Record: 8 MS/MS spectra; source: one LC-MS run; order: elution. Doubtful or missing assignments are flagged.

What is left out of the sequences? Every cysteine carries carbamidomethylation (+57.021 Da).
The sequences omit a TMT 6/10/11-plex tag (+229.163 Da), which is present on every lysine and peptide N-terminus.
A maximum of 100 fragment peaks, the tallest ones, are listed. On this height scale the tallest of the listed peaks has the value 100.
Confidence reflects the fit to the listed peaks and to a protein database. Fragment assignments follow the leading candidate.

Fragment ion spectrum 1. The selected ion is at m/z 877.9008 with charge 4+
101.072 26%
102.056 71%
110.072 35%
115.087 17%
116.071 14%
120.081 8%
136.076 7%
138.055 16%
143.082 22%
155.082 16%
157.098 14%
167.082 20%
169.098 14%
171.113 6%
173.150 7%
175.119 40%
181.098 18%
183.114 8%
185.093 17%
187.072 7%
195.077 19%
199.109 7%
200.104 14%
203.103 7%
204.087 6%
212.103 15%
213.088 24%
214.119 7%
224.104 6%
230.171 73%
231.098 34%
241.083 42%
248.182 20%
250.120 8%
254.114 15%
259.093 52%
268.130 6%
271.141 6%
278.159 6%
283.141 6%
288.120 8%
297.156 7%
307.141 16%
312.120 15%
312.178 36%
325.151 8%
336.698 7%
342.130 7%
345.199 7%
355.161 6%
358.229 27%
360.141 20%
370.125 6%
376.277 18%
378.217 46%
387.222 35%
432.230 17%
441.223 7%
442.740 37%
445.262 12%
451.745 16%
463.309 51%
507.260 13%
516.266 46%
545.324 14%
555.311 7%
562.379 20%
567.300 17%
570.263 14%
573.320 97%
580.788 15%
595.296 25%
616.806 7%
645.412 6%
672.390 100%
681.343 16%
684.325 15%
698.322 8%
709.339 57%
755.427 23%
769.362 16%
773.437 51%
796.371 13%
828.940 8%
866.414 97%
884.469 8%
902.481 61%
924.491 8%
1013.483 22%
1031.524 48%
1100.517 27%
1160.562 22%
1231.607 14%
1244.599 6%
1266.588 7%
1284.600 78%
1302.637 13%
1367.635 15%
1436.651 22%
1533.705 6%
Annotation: [(175.119, "y1 +R"), (312.178, "y2 +H"), (441.223, "y3 +E"), (570.263, "y4 +E"), (698.322, "y5 +Q"), (769.362, "y6 +A"), (866.414, "y7 +P"), (1013.483, "y8 +F"), (1100.517, "y9 +S"), (1284.600, "y11 +PS"), (358.229, "b1 +Q"), (445.262, "b2 +S"), (573.320, "b3 +Q"), (672.390, "b4 +V"), (773.437, "b5 +T"), (902.481, "b6 +E"), (1031.524, "b7 +E"), (1160.562, "b8 +E"), (1231.607, "b9 +A"), (1302.637, "b10 +A"), (1266.588, "y11-H2O"), (1367.635, "y12-H3PO4"), (684.325, "y12-H3PO4^2"), (555.311, "b3-H2O"), (755.427, "b5-H2O"), (884.469, "b6-H2O"), (545.324, "a3"), (115.087, "internal-AA-CO"), (143.082, "internal-AA"), (155.082, "internal-GP"), (157.098, "internal-PS-CO"), (167.082, "internal-PS-H2O"), (169.098, "internal-PA"), (185.093, "internal-PS"), (187.072, "internal-EG"), (200.104, "internal-AQ"), (203.103, "internal-TE-CO"), (213.088, "internal-TE-H2O"), (214.119, "internal-AAA"), (231.098, "internal-TE"), (241.083, "internal-EE-H2O"), (259.093, "internal-EE"), (271.141, "internal-AAQ"), (288.120, "internal-TEG"), (297.156, "internal-PAQ"), (342.130, "internal-TEE-H2O"), (360.141, "internal-TEE"), (101.072, "imm. Q"), (102.056, "imm. E"), (110.072, "imm. H"), (120.081, "imm. F"), (230.171, "cleaved tag")]
Peptide: QSQVTEEEAAAAQTEGPST(ph)PSSFPAQEEHR
Confidence: 0.90
Bond coverage: 20 of 29

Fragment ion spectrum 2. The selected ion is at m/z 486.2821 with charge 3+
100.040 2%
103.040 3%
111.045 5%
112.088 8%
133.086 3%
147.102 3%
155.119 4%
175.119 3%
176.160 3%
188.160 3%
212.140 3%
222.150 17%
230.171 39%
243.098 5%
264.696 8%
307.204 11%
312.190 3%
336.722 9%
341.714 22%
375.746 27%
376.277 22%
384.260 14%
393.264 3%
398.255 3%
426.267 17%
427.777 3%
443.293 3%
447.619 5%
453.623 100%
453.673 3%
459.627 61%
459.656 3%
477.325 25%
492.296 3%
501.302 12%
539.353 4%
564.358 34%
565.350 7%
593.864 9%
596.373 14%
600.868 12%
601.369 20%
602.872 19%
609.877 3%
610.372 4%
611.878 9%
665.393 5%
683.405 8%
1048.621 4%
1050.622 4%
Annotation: [(376.277, "y1 +K"), (477.325, "y2 +T"), (564.358, "y3 +S"), (443.293, "b2 +GR"), (222.150, "b2^2"), (307.204, "b4^2 +LG"), (426.267, "b2-NH3"), (539.353, "b3-NH3"), (596.373, "b4-NH3"), (341.714, "b5-H3PO4^2"), (398.255, "b6-H3PO4^2"), (492.296, "b8-H3PO4^2"), (453.623, "precursor-H3PO4^3"), (112.088, "imm. R-NH3"), (230.171, "cleaved tag")]
Peptide: GRLGS(ph)LSTK
Confidence: 0.99
Bond coverage: 5 of 8; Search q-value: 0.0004

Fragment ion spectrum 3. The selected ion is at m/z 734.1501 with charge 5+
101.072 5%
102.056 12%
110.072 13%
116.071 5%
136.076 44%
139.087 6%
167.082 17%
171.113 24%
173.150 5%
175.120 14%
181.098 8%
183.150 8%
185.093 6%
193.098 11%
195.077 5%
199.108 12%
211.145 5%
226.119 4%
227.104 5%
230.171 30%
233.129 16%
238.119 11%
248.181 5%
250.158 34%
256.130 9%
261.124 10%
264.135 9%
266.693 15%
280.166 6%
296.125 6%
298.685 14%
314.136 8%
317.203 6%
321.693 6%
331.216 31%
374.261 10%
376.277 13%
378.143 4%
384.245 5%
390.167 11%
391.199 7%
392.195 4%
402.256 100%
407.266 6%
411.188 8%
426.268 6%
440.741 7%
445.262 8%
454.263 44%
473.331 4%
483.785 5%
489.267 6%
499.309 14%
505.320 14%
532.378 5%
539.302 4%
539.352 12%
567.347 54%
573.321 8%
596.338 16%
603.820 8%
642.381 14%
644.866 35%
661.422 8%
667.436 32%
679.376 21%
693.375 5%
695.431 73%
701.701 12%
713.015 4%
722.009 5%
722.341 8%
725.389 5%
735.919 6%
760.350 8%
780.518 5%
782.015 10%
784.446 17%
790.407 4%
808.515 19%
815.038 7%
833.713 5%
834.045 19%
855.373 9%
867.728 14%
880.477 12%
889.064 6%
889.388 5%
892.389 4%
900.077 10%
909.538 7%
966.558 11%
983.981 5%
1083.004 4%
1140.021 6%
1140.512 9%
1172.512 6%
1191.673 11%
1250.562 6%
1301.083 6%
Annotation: [(175.120, "y1 +R"), (532.378, "y2 +K"), (266.693, "y2^2"), (661.422, "y3 +E"), (331.216, "b1 +T"), (402.256, "b2 +A"), (499.309, "b3 +P"), (695.431, "b5 +PV"), (808.515, "b6 +L"), (384.245, "b2-H2O"), (374.261, "a2"), (667.436, "a5"), (780.518, "a6"), (238.119, "internal-PTG-H2O"), (256.130, "internal-PTG"), (407.266, "internal-PPVL"), (102.056, "imm. E"), (136.076, "imm. Y"), (230.171, "cleaved tag")]
Peptide: TAPPVLPTGYDSEEEEESRPM(ox)SY(ph)DEKR
Confidence: 0.20
Lower-ranked matches: TAPPVLPTGYDS(ph)EEEEESRPM(ox)SYDEKR - 0.15; TAPPVLPT(ph)GYDSEEEEESRPM(ox)SYDEKR - 0.15; TAPPVLPTGYDSEEEEES(ph)RPM(ox)SYDEKR - 0.15; other - 0.35

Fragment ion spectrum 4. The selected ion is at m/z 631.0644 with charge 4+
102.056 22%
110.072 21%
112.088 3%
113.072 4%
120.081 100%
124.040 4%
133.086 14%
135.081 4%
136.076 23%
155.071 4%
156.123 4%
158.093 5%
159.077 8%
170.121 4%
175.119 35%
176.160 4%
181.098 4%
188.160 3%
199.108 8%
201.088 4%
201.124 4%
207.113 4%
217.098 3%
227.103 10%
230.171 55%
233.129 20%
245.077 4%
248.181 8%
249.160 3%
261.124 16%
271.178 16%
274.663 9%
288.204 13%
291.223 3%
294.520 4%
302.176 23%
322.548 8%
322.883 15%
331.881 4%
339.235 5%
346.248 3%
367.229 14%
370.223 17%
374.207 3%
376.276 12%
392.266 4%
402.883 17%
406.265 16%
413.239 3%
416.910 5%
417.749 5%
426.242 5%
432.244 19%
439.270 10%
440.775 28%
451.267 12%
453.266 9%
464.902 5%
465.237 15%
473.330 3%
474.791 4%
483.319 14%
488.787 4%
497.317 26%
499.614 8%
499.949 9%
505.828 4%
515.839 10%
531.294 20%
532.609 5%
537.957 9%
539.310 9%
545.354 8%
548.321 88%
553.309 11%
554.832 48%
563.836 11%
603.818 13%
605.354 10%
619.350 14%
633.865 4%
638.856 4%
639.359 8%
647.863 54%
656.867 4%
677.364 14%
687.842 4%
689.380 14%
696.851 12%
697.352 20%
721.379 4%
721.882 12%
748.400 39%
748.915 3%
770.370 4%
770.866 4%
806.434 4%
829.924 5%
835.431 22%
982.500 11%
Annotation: [(175.119, "y1 +R"), (288.204, "y2 +L"), (451.267, "y3 +Y"), (548.321, "y4 +P"), (274.663, "y4^2"), (677.364, "y5 +E"), (748.400, "y6 +A"), (835.431, "y7 +S"), (982.500, "y8 +F"), (367.229, "b1 +H"), (406.265, "b3^2 +SK"), (271.178, "b3^3"), (603.818, "b6^2 +S(ph)ID"), (402.883, "b6^3"), (696.851, "b8^2 +EG"), (464.902, "b8^3"), (770.370, "b9^2 +M(ox)"), (158.093, "y1-NH3"), (531.294, "y4-NH3"), (440.775, "b4-H3PO4^2"), (497.317, "b5-H3PO4^2"), (554.832, "b6-H3PO4^2"), (619.350, "b7-H3PO4^2"), (647.863, "b8-H3PO4^2"), (687.842, "b8-H2O^2"), (721.379, "b9-H3PO4^2"), (339.235, "a1"), (159.077, "internal-SA"), (199.108, "internal-EP-CO"), (201.088, "internal-AE"), (227.103, "internal-EP"), (233.129, "internal-PY-CO"), (245.077, "internal-DE"), (261.124, "internal-PY"), (374.207, "internal-PYL"), (102.056, "imm. E"), (110.072, "imm. H"), (112.088, "imm. R-NH3"), (120.081, "imm. F"), (136.076, "imm. Y"), (230.171, "cleaved tag"), (697.352, "b8^2 M+1"), (770.866, "b9^2 M+1")]
Peptide: HSKS(ph)IDEGM(ox)FSAEPYLR
Confidence: 0.90
Lower-ranked matches: HS(ph)KSIDEGM(ox)FSAEPYLR - 0.05
Bond coverage: 12 of 16; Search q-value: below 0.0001

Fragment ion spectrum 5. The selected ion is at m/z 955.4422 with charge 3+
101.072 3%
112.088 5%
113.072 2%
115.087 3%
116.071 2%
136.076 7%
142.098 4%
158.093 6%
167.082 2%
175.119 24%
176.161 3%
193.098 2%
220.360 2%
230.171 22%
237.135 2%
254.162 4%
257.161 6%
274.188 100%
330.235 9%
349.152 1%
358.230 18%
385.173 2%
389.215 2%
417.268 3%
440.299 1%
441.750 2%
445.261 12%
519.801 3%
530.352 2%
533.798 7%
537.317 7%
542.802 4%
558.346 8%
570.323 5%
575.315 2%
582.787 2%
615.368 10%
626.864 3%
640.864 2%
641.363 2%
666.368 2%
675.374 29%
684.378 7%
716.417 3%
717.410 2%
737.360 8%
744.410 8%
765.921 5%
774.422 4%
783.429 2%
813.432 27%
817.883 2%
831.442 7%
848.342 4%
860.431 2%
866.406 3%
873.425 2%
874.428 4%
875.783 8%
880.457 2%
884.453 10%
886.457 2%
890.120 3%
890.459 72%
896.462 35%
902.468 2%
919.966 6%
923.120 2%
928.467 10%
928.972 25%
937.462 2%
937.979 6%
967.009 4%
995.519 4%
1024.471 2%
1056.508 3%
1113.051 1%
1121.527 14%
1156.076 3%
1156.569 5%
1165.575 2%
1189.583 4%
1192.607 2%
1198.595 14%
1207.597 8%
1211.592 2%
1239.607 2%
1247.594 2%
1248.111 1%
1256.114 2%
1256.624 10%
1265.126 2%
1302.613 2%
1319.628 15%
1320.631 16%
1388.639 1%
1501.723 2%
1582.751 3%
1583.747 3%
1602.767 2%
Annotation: [(175.119, "y1 +R"), (274.188, "y2 +V"), (389.215, "y3 +D"), (737.360, "y6 +GYQ"), (866.406, "y7 +E"), (1024.471, "y9 +SA"), (1121.527, "y10 +P"), (1319.628, "y12 +PT"), (358.230, "b1 +Q"), (445.261, "b2 +S"), (558.346, "b3 +L"), (615.368, "b4 +G"), (744.410, "b5 +E"), (582.787, "b8^2 +S(ph)PR"), (158.093, "y1-NH3"), (257.161, "y2-NH3"), (1388.639, "y13-H3PO4"), (1501.723, "y14-H3PO4"), (1602.767, "y15-H3PO4"), (928.467, "y17-H3PO4^2"), (813.432, "b6-H3PO4"), (533.798, "b8-H3PO4^2"), (1247.594, "b9-H2O"), (640.864, "b10-H3PO4^2"), (330.235, "a1"), (417.268, "a2"), (530.352, "a3"), (716.417, "a5"), (254.162, "internal-PR"), (349.152, "internal-GYQ"), (385.173, "internal-PSAE"), (101.072, "imm. Q"), (112.088, "imm. R-NH3"), (136.076, "imm. Y"), (230.171, "cleaved tag"), (641.363, "b10-H3PO4^2 M+1"), (1320.631, "y12 M+1")]
Peptide: QSLGES(ph)PRTLS(ph)PTPSAEGYQDVR
Confidence: 0.85
Lower-ranked matches: QSLGES(ph)PRTLSPT(ph)PSAEGYQDVR - 0.10
Bond coverage: 14 of 22

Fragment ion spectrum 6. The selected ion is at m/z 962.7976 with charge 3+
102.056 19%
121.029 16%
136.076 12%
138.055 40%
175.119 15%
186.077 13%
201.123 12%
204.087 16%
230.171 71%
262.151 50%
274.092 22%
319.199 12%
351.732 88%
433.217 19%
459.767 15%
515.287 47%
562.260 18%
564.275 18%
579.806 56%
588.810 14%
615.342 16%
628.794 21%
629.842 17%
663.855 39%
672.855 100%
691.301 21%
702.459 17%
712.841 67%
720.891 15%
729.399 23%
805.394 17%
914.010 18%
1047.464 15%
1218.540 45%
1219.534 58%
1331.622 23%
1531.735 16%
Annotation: [(175.119, "y1 +R"), (262.151, "y2 +S"), (433.217, "y4 +GN"), (562.260, "y5 +E"), (691.301, "y6 +E"), (1047.464, "y9 +QDI"), (1218.540, "y11 +GN"), (1331.622, "y12 +L"), (1531.735, "y14 +SL"), (702.459, "b2 +KD"), (351.732, "b2^2"), (564.275, "b5^2 +S(ph)EE"), (628.794, "b6^2 +E"), (515.287, "b5-H3PO4^2"), (579.806, "b6-H3PO4^2"), (672.855, "b8-H3PO4^2"), (712.841, "b8-H2O^2"), (729.399, "b9-H3PO4^2"), (201.123, "internal-SL"), (102.056, "imm. E"), (230.171, "cleaved tag"), (1219.534, "y11 M+1")]
Peptide: KDS(ph)EEEVSLLGNQDIEEGNSR
Confidence: 0.99
Bond coverage: 12 of 20; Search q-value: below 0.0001

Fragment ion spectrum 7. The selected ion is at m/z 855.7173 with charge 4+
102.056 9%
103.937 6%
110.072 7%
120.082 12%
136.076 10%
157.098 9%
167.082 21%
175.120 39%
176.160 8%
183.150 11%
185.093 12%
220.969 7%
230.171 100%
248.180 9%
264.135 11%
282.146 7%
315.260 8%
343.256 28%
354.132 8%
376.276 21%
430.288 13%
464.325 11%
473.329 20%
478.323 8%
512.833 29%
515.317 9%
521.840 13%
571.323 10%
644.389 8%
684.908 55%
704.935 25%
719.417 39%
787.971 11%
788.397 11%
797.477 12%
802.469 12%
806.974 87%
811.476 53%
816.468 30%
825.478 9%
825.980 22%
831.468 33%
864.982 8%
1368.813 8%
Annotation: [(175.120, "y1 +R"), (571.323, "y5"), (515.317, "y7^2 +KT"), (1368.813, "y10 +PIE"), (684.908, "y10^2"), (343.256, "b1 +L"), (430.288, "b2 +S"), (478.323, "b5^2 +PAK"), (719.417, "y11-H3PO4^2"), (816.468, "y13-H3PO4^2"), (512.833, "b6-H3PO4^2"), (704.935, "b10-H3PO4^2"), (315.260, "a1"), (264.135, "internal-PSP-H2O"), (282.146, "internal-PSP"), (102.056, "imm. E"), (230.171, "cleaved tag")]
Peptide: LSPAKS(ph)PSLSPSPPS(ph)PIEKTPLGER
Confidence: 0.35
Lower-ranked matches: LSPAKSPSLS(ph)PSPPS(ph)PIEKTPLGER - 0.30; LSPAKS(ph)PSLSPS(ph)PPSPIEKTPLGER - 0.05; LSPAKSPS(ph)LSPSPPS(ph)PIEKTPLGER - 0.05; other - 0.25

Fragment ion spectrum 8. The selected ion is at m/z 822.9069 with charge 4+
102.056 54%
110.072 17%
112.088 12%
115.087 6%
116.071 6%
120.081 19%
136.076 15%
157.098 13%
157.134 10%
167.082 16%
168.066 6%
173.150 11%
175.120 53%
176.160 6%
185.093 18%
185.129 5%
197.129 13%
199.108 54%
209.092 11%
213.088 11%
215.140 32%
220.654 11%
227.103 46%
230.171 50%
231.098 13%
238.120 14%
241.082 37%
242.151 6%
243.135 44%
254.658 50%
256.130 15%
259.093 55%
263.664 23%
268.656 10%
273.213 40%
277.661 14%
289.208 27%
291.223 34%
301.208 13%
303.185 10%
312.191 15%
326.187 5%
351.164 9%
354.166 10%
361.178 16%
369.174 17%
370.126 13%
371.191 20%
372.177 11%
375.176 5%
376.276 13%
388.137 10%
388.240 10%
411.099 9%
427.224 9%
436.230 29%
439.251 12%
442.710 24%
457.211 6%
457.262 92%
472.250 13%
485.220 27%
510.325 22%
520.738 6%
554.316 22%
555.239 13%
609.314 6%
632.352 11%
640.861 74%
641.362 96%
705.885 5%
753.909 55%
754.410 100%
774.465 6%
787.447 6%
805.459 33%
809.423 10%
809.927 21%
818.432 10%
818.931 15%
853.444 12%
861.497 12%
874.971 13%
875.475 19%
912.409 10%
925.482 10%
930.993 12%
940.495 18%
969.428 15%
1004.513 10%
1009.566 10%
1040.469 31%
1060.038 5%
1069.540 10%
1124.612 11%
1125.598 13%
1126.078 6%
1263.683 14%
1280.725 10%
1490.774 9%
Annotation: [(175.120, "y1 +R"), (1280.725, "y11"), (640.861, "y11^2"), (753.909, "y13^2 +PE"), (818.432, "y14^2 +E"), (874.971, "y15^2 +L"), (301.208, "b1 +A"), (388.240, "b2 +S"), (555.239, "b3 +S(ph)"), (912.409, "b6 +PPY"), (969.428, "b7 +G"), (1040.469, "b8 +A"), (774.465, "y6-NH3"), (861.497, "y7-NH3"), (1263.683, "y11-NH3"), (632.352, "y11-NH3^2"), (809.423, "y14-H2O^2"), (457.262, "b3-H3PO4"), (554.316, "b4-H3PO4"), (273.213, "a1"), (238.120, "internal-PSA-H2O"), (242.151, "internal-GAL"), (256.130, "internal-PSA"), (354.166, "internal-LEE-H2O"), (370.126, "internal-EEE-H2O"), (371.191, "internal-GALE"), (372.177, "internal-LEE"), (388.137, "internal-EEE"), (102.056, "imm. E"), (112.088, "imm. R-NH3"), (120.081, "imm. F"), (136.076, "imm. Y"), (230.171, "cleaved tag"), (641.362, "y11^2 M+1"), (818.931, "y14^2 M+1"), (875.475, "y15^2 M+1")]
Peptide: ASS(ph)PPYGALEEELEPEPSAFSFLSLRR
Confidence: 0.90
Bond coverage: 11 of 26; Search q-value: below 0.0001

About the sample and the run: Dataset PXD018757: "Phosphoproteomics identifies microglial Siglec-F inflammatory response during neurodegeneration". Sample from Mus musculus. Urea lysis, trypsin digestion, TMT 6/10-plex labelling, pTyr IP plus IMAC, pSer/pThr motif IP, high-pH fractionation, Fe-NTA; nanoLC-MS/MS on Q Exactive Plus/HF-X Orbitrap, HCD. Sample details: method: TMT labelled, phosphopeptide enrichment, LC-MS/MS. Digestion enzyme: trypsin. The experiment used HCD for fragmentation.